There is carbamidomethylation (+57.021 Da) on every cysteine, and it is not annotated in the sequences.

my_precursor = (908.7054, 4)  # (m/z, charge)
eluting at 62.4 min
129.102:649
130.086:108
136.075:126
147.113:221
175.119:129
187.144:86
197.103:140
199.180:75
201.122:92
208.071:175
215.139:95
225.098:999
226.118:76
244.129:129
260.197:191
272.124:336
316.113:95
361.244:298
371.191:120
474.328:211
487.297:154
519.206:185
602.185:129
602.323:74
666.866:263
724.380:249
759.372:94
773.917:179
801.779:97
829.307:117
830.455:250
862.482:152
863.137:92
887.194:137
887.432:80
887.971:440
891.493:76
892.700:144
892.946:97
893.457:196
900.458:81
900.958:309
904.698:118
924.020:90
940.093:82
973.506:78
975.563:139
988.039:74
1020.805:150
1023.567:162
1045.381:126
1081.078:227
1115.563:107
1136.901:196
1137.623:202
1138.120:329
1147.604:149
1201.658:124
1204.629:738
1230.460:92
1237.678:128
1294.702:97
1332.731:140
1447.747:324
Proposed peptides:
- SHM[+15.9949]DDLNSENAKLDAELIQYREDLNQVITIK	fairly high, 90%
Molecular formula: C154H251N43O56S | Theoretical neutral mass: 3630.7836 Da | Precursor error: +2.5 ppm | Intensity explained: 42% | Protein's organism: Homo sapiens | Observed mass: 3630.792 Da | Residues the ladder does not order: S1-H2, M3-D5, L6-N7, S8-E9, N10-A11, E16-V27
Ion assignments: y1 +K at 147.113, y2 +I at 260.197, y3 +T at 361.244, y4 +I at 474.328, y16++ at 988.039, y17++ +A at 1023.567, y18++ +D at 1081.078, y19++ +L at 1137.623, y20++ +K at 1201.658, y22+++ +NA at 863.137, b2 +SH at 225.098, b5 +M[+15.9949]DD at 602.185, b7 +LN at 829.307, b9 +SE at 1045.381, b11 +NA at 1230.460, y1-H2O at 129.102, y1-NH3 at 130.086, a2 at 197.103, precursor-CH4SO++++ at 892.700, DAE internal at 316.113, imm(Y) at 136.075, precursor-CH4SO++++ iso1 at 892.946, y19++ iso1 at 1138.120

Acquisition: The biological material was derived from Homo sapiens. Recorded for this sample: clinical group: histologically normal; time: fetal; material: testis; extract: basic reversed-phase peptide fractionation; method: basic reversed-phase fractionation, LTQ Orbitrap Elite; fraction: 05. Peptides were generated by digestion with trypsin. The method of fragmentation was HCD.